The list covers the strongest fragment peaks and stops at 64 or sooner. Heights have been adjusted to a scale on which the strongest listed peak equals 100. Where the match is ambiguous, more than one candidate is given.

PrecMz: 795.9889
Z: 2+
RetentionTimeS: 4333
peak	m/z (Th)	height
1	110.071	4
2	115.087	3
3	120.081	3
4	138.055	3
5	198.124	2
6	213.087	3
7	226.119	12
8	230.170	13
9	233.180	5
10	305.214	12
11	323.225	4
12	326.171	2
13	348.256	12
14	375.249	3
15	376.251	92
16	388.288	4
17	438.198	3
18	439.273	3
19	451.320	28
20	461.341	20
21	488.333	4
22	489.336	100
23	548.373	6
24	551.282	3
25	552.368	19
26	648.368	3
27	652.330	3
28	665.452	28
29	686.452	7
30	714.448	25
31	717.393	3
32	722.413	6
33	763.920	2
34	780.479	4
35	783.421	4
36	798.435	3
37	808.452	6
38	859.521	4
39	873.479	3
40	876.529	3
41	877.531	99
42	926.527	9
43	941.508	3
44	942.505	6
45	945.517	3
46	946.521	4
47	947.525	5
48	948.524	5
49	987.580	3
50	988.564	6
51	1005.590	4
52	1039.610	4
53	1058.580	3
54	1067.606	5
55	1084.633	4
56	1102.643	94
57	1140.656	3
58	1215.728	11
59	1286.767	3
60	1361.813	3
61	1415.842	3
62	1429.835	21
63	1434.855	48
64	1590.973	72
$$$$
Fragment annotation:
451.32,y1 +K[TMTpro]
780.48,y4 +VTE
877.53,y5 +P
439.27,y5^2
1005.59,y6 +Q
1102.64,y7 +P
1215.73,y8 +L
376.25,b1 +[TMTpro]-A
489.34,b2 +L
714.45,b4 +PQ
1140.66,b8
859.52,y5-18
987.58,y6-18
988.56,y6-17
1084.63,y7-18
348.26,a1
461.34,a2
686.45,a4
1590.97,precursor
198.12,internal PQ-28
226.12,internal PQ
652.33,internal PQPVTE
305.21,cleaved tag
Candidate: [TMTpro]-ALPQPVTEK[TMTpro] (0.75)

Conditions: Biological source: Rattus norvegicus. Sample details: material: hippocampus; time: young adult (8 weeks old at start); tmt mix: ethanol gavage and water gavage rats; fraction: 7. Enzyme: trypsin. Instrument = Q Exactive HF.